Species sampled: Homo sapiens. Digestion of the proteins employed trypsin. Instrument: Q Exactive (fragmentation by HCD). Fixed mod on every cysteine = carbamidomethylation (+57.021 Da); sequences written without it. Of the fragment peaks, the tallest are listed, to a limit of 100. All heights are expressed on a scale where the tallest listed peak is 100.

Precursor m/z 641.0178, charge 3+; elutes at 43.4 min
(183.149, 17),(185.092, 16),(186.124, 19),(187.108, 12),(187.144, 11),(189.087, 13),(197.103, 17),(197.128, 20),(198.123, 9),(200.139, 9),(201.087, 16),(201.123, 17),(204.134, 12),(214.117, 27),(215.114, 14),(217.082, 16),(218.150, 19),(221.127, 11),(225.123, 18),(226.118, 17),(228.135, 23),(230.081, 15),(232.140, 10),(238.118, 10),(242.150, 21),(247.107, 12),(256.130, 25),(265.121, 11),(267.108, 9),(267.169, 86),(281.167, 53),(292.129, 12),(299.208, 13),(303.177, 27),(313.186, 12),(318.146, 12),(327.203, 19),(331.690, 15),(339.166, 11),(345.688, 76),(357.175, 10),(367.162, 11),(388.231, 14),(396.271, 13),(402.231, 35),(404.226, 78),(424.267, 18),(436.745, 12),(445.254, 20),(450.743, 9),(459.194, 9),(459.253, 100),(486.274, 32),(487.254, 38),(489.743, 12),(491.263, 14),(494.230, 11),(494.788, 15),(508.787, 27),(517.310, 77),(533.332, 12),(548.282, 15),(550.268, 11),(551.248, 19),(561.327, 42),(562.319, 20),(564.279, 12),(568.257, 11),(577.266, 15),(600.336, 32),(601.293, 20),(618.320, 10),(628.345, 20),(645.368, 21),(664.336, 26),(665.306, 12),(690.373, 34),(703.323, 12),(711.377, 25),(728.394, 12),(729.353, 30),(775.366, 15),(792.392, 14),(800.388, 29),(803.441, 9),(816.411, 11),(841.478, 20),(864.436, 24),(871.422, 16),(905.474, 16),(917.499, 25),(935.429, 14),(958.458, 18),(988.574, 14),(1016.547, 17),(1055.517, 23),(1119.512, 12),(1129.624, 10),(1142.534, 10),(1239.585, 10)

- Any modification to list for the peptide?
  Yes, it is modified: oxidation on M14.

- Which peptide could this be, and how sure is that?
  GRPLHELNVLQLGM(+15.99)EAK
ID confidence: secure, 99%
Alternatives: none found

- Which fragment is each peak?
  197.103 is b2-NH3, 200.139 is y2-H2O, 201.123 is y2-NH3, 218.150 is y2, 281.167 is b5++, 327.203 is int(LNV), 339.166 is int(ELN-H2O), 345.688 is b6++, 357.175 is int(ELN), 396.271 is a4, 402.231 is b7++, 424.267 is b4, 450.743 is b8-NH3++, 459.253 is b8++, 487.254 is y5-CH4SO, 494.230 is y4, 508.787 is b9++, 533.332 is a5, 551.248 is y5, 561.327 is b5, 600.336 is y6-CH4SO, 664.336 is y6, 690.373 is b6, 728.394 is y7-CH4SO, 775.366 is y7-NH3, 792.392 is y7, 841.478 is y8-CH4SO, 905.474 is y8, 917.499 is b8

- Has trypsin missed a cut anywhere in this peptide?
  There are none.

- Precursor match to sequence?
  By calculation the m/z is 641.0156, which means an error of +3.4 ppm.